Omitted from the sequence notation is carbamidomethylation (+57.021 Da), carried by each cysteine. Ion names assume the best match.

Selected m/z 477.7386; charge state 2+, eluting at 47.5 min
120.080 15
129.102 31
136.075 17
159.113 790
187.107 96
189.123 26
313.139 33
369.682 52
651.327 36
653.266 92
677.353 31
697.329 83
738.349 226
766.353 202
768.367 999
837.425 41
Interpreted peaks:
120.08  immonium F
129.10  y1-H2O
159.11  a2
187.11  b2
768.37  y6
Interpretation: VSCFSNIK (60%)

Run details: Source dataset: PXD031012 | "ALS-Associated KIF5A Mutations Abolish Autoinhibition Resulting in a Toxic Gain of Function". Taxonomy: Homo sapiens. Anti-V5 immunoprecipitation from transfected SK-N-AS lysates, soft elution, short SDS-PAGE, in-gel trypsin digestion; nanoAcquity C18 nanoLC, 90 min gradient, Q Exactive positive ESI, top-10 DDA with HCD. The sample: strain: SK-N-AS; material: cell lysate; treatment: anti-V5 immunoprecipitation; time: 24 h after transfection; extract: V5 immunoprecipitate eluate; method: nanoLC C18, positive mode, DDA, Q Exactive. Protein digestion was performed with trypsin.